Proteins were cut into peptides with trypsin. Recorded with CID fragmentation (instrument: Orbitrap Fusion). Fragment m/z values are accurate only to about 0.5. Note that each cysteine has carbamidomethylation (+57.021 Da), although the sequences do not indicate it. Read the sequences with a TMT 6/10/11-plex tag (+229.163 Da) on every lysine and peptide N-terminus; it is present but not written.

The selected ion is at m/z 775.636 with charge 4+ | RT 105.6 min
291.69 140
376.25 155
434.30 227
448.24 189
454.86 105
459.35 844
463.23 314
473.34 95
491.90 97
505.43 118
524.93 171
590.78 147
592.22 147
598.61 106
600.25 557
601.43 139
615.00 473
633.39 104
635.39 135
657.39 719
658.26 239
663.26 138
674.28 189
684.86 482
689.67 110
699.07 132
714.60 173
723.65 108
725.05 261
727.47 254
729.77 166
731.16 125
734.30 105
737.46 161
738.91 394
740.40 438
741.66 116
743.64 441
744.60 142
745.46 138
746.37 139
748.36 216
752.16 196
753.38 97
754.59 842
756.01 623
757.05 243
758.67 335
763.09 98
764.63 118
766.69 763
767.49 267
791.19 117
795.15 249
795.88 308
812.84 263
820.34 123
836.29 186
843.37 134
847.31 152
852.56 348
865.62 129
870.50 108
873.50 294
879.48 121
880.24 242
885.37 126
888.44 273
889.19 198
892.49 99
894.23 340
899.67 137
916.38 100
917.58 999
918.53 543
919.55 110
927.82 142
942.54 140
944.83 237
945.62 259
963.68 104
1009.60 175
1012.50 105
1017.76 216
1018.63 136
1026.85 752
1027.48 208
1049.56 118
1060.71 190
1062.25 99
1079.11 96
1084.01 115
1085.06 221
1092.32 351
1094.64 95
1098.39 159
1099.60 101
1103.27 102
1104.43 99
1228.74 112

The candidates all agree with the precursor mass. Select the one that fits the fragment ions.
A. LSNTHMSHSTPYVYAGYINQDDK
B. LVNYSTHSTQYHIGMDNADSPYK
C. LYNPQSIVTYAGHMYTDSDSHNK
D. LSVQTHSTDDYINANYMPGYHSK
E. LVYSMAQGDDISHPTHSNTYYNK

Best fit: D
The b and y ions that match come to 9 for A, 11 for B, 12 for C, 28 for D and 12 for E.

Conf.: firm
Annotated peaks: 376.25 (y1) | 459.35 (y6²⁺) | 463.23 (y2) | 491.90 (b7²⁺) | 600.25 (y3) | 601.43 (y3 13C) | 657.39 (b4) | 658.26 (b4 13C) | 738.91 (b11²⁺) | 740.40 (b5-H2O) | 756.01 (y11²⁺) | 758.67 (b5) | 795.88 (b12²⁺) | 820.34 (y5) | 852.56 (b13²⁺) | 894.23 (y13²⁺) | 917.58 (y6) | 918.53 (y6 13C) | 1026.85 (b16²⁺) | 1092.32 (b17²⁺) | 1103.27 (y17²⁺)